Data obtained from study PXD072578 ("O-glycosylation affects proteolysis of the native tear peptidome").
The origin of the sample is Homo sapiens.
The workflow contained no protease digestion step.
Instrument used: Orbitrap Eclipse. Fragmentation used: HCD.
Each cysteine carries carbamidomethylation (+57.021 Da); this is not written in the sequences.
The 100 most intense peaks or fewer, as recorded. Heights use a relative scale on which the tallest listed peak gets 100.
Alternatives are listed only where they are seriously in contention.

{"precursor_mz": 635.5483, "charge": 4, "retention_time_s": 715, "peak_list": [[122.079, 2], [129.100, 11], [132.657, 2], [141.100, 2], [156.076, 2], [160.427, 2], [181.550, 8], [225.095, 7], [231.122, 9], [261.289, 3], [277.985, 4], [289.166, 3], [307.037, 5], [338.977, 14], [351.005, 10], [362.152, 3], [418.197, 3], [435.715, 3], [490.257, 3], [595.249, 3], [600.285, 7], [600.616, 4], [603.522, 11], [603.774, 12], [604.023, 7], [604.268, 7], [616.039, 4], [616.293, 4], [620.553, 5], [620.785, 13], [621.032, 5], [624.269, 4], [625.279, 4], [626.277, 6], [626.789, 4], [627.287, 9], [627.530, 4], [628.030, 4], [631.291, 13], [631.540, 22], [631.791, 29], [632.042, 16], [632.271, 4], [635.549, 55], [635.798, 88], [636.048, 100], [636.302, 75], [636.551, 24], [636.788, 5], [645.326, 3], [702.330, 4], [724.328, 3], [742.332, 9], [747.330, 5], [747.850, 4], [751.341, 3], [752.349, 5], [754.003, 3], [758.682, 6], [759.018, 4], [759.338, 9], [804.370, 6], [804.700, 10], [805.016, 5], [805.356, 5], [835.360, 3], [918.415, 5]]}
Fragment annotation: 289.166 -> y2, 418.197 -> y3, 918.415 -> y7, 702.330 -> y11++, 758.682 -> y18+++, 804.370 -> y19+++, 603.522 -> y19++++, 490.257 -> b4, 742.332 -> b6, 435.715 -> b7++, 626.277 -> b10++, 627.287 -> b15+++, 724.328 -> b6-H2O, 631.291 -> precursor-NH3++++, 635.549 -> precursor++++, 603.774 -> y19++++ isotope, 604.023 -> y19++++ 2nd isotope, 604.268 -> y19++++ 3rd isotope, 631.540 -> precursor-NH3++++ isotope, 631.791 -> precursor-NH3++++ 2nd isotope, 632.042 -> precursor-NH3++++ 3rd isotope, 635.798 -> precursor++++ isotope, 636.048 -> precursor++++ 2nd isotope, 636.302 -> precursor++++ 3rd isotope, 759.018 -> y18+++ isotope, 804.700 -> y19+++ isotope
Best match: KHSHHDKHEDNKQEENKENR [0.99]
Calculated mass: 2538.1708 Da | Precursor mass error: -2.6 ppm | Matched intensity: 69% | Cleavages seen: 11 of 19 | Stretches of unproven order: S3-H4, H5-D6, H8-E9, N11-Q13, N16-K17, N19-R20